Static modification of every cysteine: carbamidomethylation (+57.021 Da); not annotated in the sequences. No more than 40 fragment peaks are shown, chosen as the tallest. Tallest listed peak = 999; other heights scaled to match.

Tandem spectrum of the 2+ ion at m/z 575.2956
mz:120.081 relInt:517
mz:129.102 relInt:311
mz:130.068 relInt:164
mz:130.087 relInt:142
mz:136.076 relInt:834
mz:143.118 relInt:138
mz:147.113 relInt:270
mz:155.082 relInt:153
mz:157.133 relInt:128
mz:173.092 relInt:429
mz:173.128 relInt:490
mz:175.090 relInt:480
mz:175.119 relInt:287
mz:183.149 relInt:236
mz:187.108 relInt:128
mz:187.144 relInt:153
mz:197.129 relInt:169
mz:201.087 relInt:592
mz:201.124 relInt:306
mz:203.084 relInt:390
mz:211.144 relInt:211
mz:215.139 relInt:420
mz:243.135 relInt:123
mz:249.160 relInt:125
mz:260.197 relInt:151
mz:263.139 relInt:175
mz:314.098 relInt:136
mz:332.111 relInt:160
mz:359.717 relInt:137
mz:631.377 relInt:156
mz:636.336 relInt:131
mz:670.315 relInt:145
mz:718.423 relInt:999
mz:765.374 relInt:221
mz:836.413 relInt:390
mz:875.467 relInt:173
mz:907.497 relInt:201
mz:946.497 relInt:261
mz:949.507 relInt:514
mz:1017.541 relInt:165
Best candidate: AELAENLFDK 0.99
Modifications: none
Chemical formula: C51H80N12O18
Theoretical neutral mass: 1148.5714 Da
Mass error: +4.6 ppm
Bonds covered: 5 of 9
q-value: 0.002
Assigned peaks:
120.081 → Imm-F
129.102 → y1-18
130.087 → y1-17
147.113 → y1
173.092 → a2
201.087 → b2
636.336 → y5
765.374 → y6
836.413 → y7
949.507 → y8

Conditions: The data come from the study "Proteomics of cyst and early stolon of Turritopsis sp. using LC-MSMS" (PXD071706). Conditions of this sample: organism: Turritopsis sp; material: early stolon; treatment: mechanical injury. enzyme=trypsin. Mass spectrometer LTQ Orbitrap, fragmentation HCD.